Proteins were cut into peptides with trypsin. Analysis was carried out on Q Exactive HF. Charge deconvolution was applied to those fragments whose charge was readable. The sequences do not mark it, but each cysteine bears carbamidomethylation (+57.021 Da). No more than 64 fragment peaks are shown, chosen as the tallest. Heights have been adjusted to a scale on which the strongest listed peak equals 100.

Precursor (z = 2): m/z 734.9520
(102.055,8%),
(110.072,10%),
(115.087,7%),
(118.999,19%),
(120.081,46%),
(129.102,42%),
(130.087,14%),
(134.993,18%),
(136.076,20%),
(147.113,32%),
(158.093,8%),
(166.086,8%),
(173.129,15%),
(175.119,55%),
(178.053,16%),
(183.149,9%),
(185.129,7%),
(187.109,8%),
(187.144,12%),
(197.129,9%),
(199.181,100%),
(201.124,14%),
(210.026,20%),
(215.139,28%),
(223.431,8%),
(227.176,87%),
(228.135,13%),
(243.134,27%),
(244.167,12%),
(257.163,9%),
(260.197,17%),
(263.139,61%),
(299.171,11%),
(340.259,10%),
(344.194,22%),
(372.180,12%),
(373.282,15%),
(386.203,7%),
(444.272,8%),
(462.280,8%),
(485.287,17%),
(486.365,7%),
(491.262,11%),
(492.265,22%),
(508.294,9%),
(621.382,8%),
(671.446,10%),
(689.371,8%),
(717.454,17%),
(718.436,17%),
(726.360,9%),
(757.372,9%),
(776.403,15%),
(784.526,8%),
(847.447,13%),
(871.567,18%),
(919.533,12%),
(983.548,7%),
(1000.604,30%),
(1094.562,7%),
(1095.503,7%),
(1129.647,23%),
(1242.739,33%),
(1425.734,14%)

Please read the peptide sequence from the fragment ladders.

Neutral mass 1467.889 Da (precursor m/z 734.9520, 2+).

The y ladder begins at 19.018 (water plus a proton) and is read from the C-terminus:
y1 147.113: +128.095 = K
y2 260.197: +113.084 = L/I
y3 373.282: +113.085 = L/I
y4 486.365: +113.083 = L/I
y6 671.446: +185.081 = a gap consistent with A + N, or G + Q
y7 784.526: +113.080 = L/I
y8 871.567: +87.041 = S
y9 1000.604: +129.037 = E
y10 1129.647: +129.043 = E
y11 1242.739: +113.092 = L/I
End of the y ladder to MH+: 226.16 = a mass that would fit L/I + L/I

b series | from N-terminus | start H+ (1.007):
b2 227.176: +226.169 = a mass that would fit L/I + L/I
b3 340.259: +113.083 = L/I
b 983.548: +643.289 = a stretch of undetermined residues

Sequence with mass gaps: [226.169]LEESL[185.081]LLLK. Each L may be isoleucine.

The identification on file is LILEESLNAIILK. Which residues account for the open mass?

226.169 = LI (calculated 226.168)
185.081 = NA (calculated 185.080)
Peptide mass: 1467.891 Da (calculated).

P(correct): 0.99
Peak labels: E immonium (102.055) | y1-H2O (129.102) | y1-NH3 (130.087) | y1 (147.113) | a2 (199.181) | b2 (227.176) | y2 (260.197) | internal-LNA (299.171) | b3 (340.259) | y3 (373.282) | internal-SLNA (386.203) | y4 (486.365) | y6 (671.446) | y7 (784.526) | y8 (871.567) | b9 (983.548) | y9 (1000.604) | y10 (1129.647) | y11 (1242.739)